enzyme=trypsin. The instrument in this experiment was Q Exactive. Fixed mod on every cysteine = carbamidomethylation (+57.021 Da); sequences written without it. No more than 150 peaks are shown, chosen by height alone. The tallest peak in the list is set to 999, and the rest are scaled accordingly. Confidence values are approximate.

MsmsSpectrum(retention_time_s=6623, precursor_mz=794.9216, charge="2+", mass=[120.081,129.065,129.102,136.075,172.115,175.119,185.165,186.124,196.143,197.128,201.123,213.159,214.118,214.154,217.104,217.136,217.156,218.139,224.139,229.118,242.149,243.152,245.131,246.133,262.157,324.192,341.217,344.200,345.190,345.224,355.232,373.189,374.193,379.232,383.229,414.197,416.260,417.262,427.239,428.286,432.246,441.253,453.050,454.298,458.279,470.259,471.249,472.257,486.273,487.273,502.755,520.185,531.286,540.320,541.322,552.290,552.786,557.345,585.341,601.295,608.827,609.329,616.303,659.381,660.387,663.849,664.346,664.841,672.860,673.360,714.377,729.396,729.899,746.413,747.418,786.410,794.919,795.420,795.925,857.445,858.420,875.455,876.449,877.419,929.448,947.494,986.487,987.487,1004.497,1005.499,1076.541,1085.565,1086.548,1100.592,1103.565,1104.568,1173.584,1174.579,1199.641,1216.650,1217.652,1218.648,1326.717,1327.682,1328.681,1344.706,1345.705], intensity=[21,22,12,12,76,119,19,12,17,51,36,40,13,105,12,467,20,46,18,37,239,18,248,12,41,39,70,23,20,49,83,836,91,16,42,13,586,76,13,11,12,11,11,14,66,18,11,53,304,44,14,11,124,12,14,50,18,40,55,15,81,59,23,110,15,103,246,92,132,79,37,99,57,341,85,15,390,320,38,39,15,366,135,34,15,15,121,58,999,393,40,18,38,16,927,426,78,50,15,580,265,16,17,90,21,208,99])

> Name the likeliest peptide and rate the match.
MLQLVEESKDAGIR, 99%

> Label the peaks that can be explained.
y1 at 175.119 | y3 at 345.224 | y4 at 416.260 | y5 at 531.286 | y6 at 659.381 | y7 at 746.413 | y8 at 875.455 | y9 at 1004.497 | y9 2+ at 502.755 | y10 at 1103.565 | y10 2+ at 552.290 | y11 at 1216.650 | y11 2+ at 608.827 | y12 at 1344.706 | y12 2+ at 672.860 | y13 2+ at 729.396 | b2 at 245.131 | b3 at 373.189 | b4 at 486.273 | b5 at 585.341 | b6 at 714.377 | b10 at 1173.584 | y8-H2O at 857.445 | y8-NH3 at 858.420 | y9-H2O at 986.487 | y10-NH3 at 1086.548 | y12-NH3 at 1327.682 | y12-H2O 2+ at 663.849 | y12-NH3 2+ at 664.346 | a2 at 217.136 | a4 at 458.279 | a5 at 557.345 | precursor-NH3 2+ at 786.410 | precursor 2+ at 794.919 | internal AG at 129.065 | internal LV-CO at 185.165 | internal VE-CO at 201.123 | internal LV at 213.159 | internal LQ-CO at 214.154 | internal VE at 229.118 | internal LQ at 242.149 | internal QLV at 341.217 | internal LQL at 355.232 | internal LQLV at 454.298 | internal QLVE at 470.259 | a2 M+1 at 218.139 | internal LQ M+1 at 243.152 | b2 M+1 at 246.133 | b3 M+1 at 374.193 | y4 M+1 at 417.262 | b4 M+1 at 487.273 | y11 2+ M+1 at 609.329 | y6 M+1 at 660.387 | y12 2+ M+1 at 673.360 | y13 2+ M+1 at 729.899 | y7 M+1 at 747.418 | precursor 2+ M+1 at 795.420 | precursor 2+ M+2 at 795.925 | y9-H2O M+1 at 987.487 | y9 M+1 at 1005.499 | y10 M+1 at 1104.568 | b10 M+1 at 1174.579 | y11 M+1 at 1217.652 | y11 M+2 at 1218.648 | y12-NH3 M+1 at 1328.681 | y12 M+1 at 1345.705